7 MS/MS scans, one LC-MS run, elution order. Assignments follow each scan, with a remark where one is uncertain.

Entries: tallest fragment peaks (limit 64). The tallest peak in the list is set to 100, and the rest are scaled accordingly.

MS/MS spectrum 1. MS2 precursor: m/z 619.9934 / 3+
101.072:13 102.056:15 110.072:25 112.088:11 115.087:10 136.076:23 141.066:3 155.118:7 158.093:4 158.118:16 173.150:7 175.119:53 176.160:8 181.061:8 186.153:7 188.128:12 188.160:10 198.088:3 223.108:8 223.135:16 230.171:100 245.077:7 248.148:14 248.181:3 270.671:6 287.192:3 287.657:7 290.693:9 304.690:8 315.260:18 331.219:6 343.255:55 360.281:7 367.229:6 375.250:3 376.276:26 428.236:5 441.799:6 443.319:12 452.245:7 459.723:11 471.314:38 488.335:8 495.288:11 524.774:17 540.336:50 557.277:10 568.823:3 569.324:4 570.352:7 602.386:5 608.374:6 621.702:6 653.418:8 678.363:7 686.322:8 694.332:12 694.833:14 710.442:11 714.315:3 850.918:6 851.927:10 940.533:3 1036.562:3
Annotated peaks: 175.119 -> y1; 331.219 -> y2; 223.135 -> y3++; 287.657 -> y4++; 459.723 -> y7++; 694.332 -> y12++; 343.255 -> b1; 471.314 -> b2; 540.336 -> b3; 653.418 -> b4; 710.442 -> b5; 940.533 -> b7; 158.093 -> y1-NH3; 428.236 -> y3-NH3; 557.277 -> y4-NH3; 686.322 -> y5-NH3; 1036.562 -> b8-H2O; 315.260 -> a1; 443.319 -> a2; 101.072 -> Q immonium; 102.056 -> E immonium; 112.088 -> R-NH3 immonium; 230.171 -> cleaved tag; 694.833 -> y12++ isotope
Best hit: (tmt)-LQS(-h2o)IGTENTEENRR [probable]
Explained intensity: 58%
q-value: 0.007

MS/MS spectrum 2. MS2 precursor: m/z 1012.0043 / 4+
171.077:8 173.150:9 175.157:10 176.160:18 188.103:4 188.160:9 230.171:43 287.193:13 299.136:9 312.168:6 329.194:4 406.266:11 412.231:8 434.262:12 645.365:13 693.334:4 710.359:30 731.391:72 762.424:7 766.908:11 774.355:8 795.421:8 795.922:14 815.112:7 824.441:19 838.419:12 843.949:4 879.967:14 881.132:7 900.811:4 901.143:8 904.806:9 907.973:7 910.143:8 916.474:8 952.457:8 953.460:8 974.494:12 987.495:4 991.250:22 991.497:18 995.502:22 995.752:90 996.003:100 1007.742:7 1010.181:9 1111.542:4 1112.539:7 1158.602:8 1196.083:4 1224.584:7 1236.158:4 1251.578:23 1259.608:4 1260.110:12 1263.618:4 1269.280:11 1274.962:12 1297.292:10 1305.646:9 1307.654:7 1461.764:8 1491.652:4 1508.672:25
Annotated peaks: 329.194 -> y3; 774.355 -> y7; 287.193 -> b1; 434.262 -> b2; 312.168 -> y3-NH3; 412.231 -> y4-CH4SO; 710.359 -> y7-CH4SO; 838.419 -> y9-CH4SO; 952.457 -> y10-CH4SO; 1251.578 -> y13-CH4SO; 1508.672 -> y16-CH4SO; 916.474 -> b8-H2O; 843.949 -> b14-H2O++; 879.967 -> b15-NH3++; 907.973 -> b16-H2O++; 406.266 -> a2; 996.003 -> parent-CH4SO++++; 1007.742 -> parent-NH3++++; 230.171 -> cleaved tag; 953.460 -> y10-CH4SO isotope
Best hit: (tmt)-GFSGLDGAK(tmt)GDAGP(ox)AGPK(tmt)GEP(ox)GSP(ox)GENGAP(ox)GQM(ox)GPR [unlikely]; (tmt)-GFSGLDGAK(tmt)GDAGPAGP(ox)K(tmt)GEP(ox)GSP(ox)GENGAP(ox)GQM(ox)GPR [unlikely]

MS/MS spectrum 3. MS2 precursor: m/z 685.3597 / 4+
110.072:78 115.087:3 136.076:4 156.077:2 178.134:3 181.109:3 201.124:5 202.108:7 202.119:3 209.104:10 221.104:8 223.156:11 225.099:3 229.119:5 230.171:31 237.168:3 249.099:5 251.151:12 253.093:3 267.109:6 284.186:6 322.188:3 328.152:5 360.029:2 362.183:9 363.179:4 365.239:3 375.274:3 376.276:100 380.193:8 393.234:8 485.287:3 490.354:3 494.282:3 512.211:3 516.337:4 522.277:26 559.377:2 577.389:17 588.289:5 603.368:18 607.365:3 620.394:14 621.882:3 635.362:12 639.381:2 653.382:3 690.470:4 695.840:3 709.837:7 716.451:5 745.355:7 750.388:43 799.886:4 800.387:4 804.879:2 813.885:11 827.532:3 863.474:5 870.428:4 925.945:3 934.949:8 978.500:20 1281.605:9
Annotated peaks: 376.276 -> y1; 393.234 -> b1; 522.277 -> b2; 635.362 -> b3; 750.388 -> b4; 863.474 -> b5; 978.500 -> b6; 1281.605 -> b9; 709.837 -> b10++; 745.355 -> b11++; 813.885 -> b12++; 870.428 -> b13++; 934.949 -> b14++; 804.879 -> b12-H2O++; 925.945 -> b14-H2O++; 365.239 -> a1; 494.282 -> a2; 607.365 -> a3; 181.109 -> internal HA-CO; 201.124 -> internal IS; 209.104 -> internal HA; 223.156 -> internal HL-CO; 225.099 -> internal DH-CO; 229.119 -> internal ID; 249.099 -> internal EH-H2O; 251.151 -> internal HL; 253.093 -> internal DH; 267.109 -> internal EH; 322.188 -> internal AHL; 362.183 -> internal HLE-H2O; 380.193 -> internal HLE; 110.072 -> H immonium; 136.076 -> Y immonium; 230.171 -> cleaved tag
Best hit: (tmt)-YEIDLDTSDHAHLEHISRK(tmt) isolated at M+1 [probable]
Explained intensity: 76%
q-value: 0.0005

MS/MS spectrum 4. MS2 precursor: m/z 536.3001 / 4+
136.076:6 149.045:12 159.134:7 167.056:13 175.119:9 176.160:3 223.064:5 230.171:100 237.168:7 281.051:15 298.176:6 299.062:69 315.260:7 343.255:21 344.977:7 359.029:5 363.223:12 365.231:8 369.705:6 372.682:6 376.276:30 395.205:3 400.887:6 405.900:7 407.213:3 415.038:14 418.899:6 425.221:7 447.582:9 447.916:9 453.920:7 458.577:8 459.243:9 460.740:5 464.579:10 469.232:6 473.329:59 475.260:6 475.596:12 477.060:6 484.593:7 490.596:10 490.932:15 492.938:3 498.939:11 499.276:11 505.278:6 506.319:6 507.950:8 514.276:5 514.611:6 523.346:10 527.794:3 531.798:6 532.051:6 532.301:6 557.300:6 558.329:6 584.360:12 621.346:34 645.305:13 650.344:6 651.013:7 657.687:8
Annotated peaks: 376.276 -> y1; 473.329 -> y2; 237.168 -> y2++; 469.232 -> y6++; 507.950 -> y9+++; 343.255 -> b1; 506.319 -> b2; 621.346 -> b3; 584.360 -> y3-H2O; 315.260 -> a1; 531.798 -> parent-H2O++++; 136.076 -> Y immonium; 230.171 -> cleaved tag; 532.051 -> parent-H2O++++ isotope; 532.301 -> parent-H2O++++ 2nd isotope
Best hit: (tmt)-IYDLNK(tmt)PEAEPK(tmt), carrying a calcium ion in place of two protons (+37.947 Da) at an undetermined site [probable]

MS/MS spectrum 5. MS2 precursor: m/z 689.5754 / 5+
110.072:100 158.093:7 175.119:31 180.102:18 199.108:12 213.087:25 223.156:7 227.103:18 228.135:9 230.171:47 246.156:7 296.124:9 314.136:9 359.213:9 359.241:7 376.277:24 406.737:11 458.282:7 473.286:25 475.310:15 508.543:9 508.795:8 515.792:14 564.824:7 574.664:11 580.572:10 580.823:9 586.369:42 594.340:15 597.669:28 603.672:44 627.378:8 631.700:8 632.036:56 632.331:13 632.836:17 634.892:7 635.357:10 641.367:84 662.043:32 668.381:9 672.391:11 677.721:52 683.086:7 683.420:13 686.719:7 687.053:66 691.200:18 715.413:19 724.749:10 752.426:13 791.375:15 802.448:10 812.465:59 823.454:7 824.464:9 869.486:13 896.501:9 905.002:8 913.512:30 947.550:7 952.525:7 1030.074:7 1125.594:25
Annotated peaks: 175.119 -> y1; 246.156 -> y2; 359.241 -> y3; 473.286 -> y4; 586.369 -> y5; 715.413 -> y6; 812.465 -> y7; 406.737 -> y7++; 913.512 -> y8; 1125.594 -> y10; 359.213 -> b1; 458.282 -> b2; 791.375 -> b4; 632.331 -> b6++; 574.664 -> b8+++; 905.002 -> b9++; 603.672 -> b9+++; 641.367 -> b10+++; 1030.074 -> b11++; 687.053 -> b11+++; 724.749 -> b12+++; 158.093 -> y1-NH3; 802.448 -> b7-NH3++; 199.108 -> internal TP; 213.087 -> internal PD; 227.103 -> internal PE; 228.135 -> internal IN; 296.124 -> internal PDT-H2O; 314.136 -> internal PDT; 110.072 -> H immonium; 230.171 -> cleaved tag; 632.836 -> b6++ isotope
Best hit: (tmt)-EVW(diox)DK(tmt)DK(tmt)TSIHIM(ox)PDTPEINLAR [probable]
Explained intensity: 63%
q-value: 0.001

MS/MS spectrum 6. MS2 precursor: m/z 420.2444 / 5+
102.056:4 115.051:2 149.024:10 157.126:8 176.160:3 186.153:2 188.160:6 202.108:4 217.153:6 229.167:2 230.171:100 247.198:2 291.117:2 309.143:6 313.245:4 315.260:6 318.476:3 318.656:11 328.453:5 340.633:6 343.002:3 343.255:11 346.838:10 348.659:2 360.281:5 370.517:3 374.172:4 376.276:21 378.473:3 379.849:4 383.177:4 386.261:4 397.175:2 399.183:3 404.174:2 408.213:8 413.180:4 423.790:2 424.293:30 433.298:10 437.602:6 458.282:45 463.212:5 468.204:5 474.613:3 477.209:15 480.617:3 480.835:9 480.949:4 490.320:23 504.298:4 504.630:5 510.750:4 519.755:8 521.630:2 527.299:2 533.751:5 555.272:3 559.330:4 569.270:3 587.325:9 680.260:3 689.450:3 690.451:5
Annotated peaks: 376.276 -> y1; 433.298 -> y2; 217.153 -> y2++; 490.320 -> y3; 424.293 -> y4++; 480.835 -> y5++; 480.617 -> y9+++; 504.298 -> y10+++; 343.255 -> b1; 458.282 -> b2; 587.325 -> b3; 315.260 -> a1; 559.330 -> a3; 102.056 -> E immonium; 230.171 -> cleaved tag; 480.949 -> y9+++ isotope; 504.630 -> y10+++ isotope
Best hit: (tmt)-LDEAEQLALK(tmt)GGK(tmt) with a calcium ion in place of two protons (+37.947 Da); the site is not settled [possible]; (tmt)-LDEAEQIALK(tmt)GGK(tmt) with a calcium ion in place of two protons (+37.947 Da); the site is not settled [possible]

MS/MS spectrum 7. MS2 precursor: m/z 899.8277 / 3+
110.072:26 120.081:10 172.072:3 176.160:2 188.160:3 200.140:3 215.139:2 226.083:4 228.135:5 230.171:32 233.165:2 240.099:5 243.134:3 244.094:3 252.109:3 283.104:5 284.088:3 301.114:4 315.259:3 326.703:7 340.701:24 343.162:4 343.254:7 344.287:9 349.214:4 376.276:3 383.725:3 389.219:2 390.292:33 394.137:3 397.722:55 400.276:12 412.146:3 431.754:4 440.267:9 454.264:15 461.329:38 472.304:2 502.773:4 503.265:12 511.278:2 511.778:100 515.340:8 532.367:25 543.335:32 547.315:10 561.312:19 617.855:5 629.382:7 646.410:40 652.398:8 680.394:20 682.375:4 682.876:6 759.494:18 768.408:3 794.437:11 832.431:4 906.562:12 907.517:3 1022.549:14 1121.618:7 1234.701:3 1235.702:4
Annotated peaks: no ion series assigned
Best hit: not identified

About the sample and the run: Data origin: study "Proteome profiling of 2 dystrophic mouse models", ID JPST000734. Species of origin: Mus musculus. Sample conditions: strain: C57BL/6 background; material: tibialis anterior muscle; health: mixed: healthy and Duchenne muscular dystrophy models; time: 80 weeks of age; multiplexed genotypes: wild type, mdx, mdx52 (3 mice each); fraction: IEF fraction 66. For digestion, trypsin was used. These are HCD spectra acquired on Q Exactive.